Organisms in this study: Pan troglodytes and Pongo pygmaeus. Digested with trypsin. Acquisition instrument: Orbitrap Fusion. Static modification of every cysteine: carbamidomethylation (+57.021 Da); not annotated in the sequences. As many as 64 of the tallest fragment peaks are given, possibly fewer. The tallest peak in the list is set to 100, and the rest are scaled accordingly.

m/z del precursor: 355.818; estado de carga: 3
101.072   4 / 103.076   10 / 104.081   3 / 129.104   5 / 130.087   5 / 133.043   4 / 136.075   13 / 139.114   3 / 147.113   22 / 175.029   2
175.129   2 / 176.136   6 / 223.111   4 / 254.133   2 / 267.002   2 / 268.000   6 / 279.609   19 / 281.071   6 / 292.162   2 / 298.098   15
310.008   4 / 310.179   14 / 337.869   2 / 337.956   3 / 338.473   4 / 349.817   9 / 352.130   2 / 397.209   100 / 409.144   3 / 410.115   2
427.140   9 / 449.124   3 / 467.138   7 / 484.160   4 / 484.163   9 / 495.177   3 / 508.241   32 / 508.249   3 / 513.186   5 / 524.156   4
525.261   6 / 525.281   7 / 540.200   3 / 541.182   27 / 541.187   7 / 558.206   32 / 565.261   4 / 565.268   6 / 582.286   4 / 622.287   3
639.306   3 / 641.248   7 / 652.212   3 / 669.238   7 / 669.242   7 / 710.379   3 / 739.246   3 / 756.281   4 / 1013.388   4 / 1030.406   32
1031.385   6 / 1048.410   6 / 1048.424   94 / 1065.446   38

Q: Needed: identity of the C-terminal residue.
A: Lysine (K).

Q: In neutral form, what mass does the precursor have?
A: Take the m/z, subtract 1.00728, multiply what remains by 3, and you get 1064.432 Da.

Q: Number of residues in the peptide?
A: 9 residues long.

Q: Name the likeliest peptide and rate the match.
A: CHEGGQSYK - high, 99%

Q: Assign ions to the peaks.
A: 101.07 immonium Q; 130.09 y1-NH3; 133.04 a1; 136.08 immonium Y; 147.11 y1; 254.13 y4-H2O^2+; 298.10 b2; 310.18 y2; 349.82 precursor-H2O^3+; 397.21 y3; 427.14 b3; 484.16 b4; 508.24 y4-NH3; 513.19 a5; 525.26 y4; 541.18 b5; 565.26 y5-NH3; 582.29 y5; 622.29 y6-NH3; 639.31 y6; 641.25 a6; 652.21 b6-NH3; 669.24 b6; 739.25 b7-NH3; 756.28 b7; 1065.45 precursor